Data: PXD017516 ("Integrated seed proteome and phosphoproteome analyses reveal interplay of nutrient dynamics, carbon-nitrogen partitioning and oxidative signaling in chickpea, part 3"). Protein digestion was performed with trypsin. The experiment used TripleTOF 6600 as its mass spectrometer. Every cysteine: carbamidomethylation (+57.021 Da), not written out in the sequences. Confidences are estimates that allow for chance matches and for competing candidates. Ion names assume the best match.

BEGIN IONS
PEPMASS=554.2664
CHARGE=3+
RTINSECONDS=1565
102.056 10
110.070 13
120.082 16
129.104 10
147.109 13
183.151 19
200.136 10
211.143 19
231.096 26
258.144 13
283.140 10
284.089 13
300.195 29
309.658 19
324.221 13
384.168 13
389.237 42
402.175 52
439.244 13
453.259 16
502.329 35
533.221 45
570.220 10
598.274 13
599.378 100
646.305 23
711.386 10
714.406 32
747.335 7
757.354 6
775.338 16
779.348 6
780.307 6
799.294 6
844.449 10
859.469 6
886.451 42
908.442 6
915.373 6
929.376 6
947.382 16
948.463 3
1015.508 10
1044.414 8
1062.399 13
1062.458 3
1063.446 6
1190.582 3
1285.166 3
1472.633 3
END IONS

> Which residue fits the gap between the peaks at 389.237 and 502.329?
The interval measures 113.092 and matches leucine or isoleucine (L/I), residue mass 113.084.

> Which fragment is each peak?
[(389.237, "y3"), (502.329, "y4"), (599.378, "y5"), (300.195, "y5^2+"), (714.406, "y6"), (886.451, "y8"), (1015.508, "y9"), (402.175, "b3"), (533.221, "b4"), (646.305, "b5"), (775.338, "b6"), (947.382, "b8"), (1062.399, "b9"), (129.104, "y1-H2O"), (258.144, "y2-H2O"), (384.168, "b3-H2O"), (929.376, "b8-H2O"), (1044.414, "b9-H2O"), (102.056, "imm(E)"), (110.070, "imm(H)")]

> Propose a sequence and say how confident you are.
TYHMIEGDDPILEK
Posterior probability: 99%

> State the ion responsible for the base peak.
That peak, m/z 599.378, is y5: the last 5 residues (PILEK), charge 1+.

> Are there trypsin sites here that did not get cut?
Zero missed sites.

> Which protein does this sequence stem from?
Nucleosome assembly protein 14-like isoform X1 (LOC101514065, A0A1S3E7R6), residues 195 to 208.

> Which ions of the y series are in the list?
y3, y4, y5, y6, y8 and y9.